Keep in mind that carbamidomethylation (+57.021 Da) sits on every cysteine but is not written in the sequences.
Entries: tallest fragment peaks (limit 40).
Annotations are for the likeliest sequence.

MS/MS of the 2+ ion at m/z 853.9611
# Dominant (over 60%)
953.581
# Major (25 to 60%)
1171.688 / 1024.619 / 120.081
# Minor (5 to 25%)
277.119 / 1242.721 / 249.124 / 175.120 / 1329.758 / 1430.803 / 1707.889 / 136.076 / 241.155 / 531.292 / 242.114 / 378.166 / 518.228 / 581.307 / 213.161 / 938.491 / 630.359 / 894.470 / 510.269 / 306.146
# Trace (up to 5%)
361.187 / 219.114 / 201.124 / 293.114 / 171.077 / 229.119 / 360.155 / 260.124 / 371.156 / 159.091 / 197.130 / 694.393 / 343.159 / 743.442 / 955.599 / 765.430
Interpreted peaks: y9 953.581, y11 1171.688, y10 1024.619, Imm-F 120.081, b2 277.119, y12 1242.721, a2 249.124, y1 175.120, y13 1329.758, y14 1430.803, y5 531.292, internal TSA-H2O 242.114, b3 378.166, b5-H2O 518.228, internal LV 213.161, y6 630.359, internal SAF 306.146, y3 361.187, internal AF 219.114, b3-H2O 360.155, internal TSA 260.124, y7 743.442
Putative peptide: FETSAFAPLLVAVGER [confident, 99%]
Mods: none
Precursor error: +2.2 ppm
Explained intensity: 80%
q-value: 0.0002
Protein: Beta-ketoacyl synthase N-terminal domain-containing protein (SRIMR7_04870, A0ABY3YTX9)
Organism: Streptomyces rimosus
Precursor neutral mass: 1705.908 Da

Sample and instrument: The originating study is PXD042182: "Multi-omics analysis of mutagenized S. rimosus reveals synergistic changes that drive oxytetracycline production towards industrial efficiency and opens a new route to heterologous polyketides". Species of origin: Streptomyces rimosus subsp. rimosus. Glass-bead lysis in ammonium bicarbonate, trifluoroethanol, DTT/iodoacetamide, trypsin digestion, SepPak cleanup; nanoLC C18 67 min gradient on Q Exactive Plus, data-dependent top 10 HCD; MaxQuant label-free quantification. Sample details: material: cells. Proteins were digested with trypsin. Charge deconvolution was applied to those fragments whose charge was readable.